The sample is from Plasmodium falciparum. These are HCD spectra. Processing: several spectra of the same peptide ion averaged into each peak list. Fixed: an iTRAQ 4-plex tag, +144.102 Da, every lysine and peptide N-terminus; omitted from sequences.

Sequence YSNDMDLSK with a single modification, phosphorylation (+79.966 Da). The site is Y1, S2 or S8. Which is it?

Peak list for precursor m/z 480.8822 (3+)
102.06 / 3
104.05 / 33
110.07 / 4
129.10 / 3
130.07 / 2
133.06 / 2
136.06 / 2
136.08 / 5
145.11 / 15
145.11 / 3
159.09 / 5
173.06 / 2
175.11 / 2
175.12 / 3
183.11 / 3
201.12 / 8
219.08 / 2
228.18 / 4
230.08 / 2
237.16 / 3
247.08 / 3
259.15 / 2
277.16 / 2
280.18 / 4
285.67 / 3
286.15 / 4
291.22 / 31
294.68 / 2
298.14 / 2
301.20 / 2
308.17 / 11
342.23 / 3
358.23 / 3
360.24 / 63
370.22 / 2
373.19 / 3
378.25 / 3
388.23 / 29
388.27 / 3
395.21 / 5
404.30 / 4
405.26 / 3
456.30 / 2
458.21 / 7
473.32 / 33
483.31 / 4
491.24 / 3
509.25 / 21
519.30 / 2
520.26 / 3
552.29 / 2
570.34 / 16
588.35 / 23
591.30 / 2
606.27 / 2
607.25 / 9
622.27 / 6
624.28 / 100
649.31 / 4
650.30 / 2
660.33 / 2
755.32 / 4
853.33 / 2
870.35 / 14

b3+ at 509.25, b4+ at 624.28 and b6+ at 870.35 can be matched with the modification on S8, but not with it on S2. ion(s): b3+ at 509.25, b4+ at 624.28 and b6+ at 870.35 | fits: S8 | does not fit: Y1. Site: S8. Peptide: YSNDMDLS[+79.9663]K.

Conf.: 0.99
What each peak is:
- b4+, 624.28
- y2-H3PO4+, 360.24
- imm. M, 104.05
- y3-H3PO4+, 473.32
- y1+, 291.22
- y4-H3PO4+, 588.35
- b3+, 509.25
- cleaved tag, 145.11
- b6+, 870.35
- b1+, 308.17
- b4-NH3+, 607.25
- y2+, 458.21
- imm. Y, 136.08
- b2+, 395.21
- a1+, 280.18
- b5+, 755.32
- y3++, 286.15
- b3-H2O+, 491.24
- int(DM), 247.08
- y3-H3PO4++, 237.16
- b4-H2O+, 606.27
- int(DM-CO), 219.08
- b6-NH3+, 853.33
- int(ND), 230.08
- y4-H3PO4++, 294.68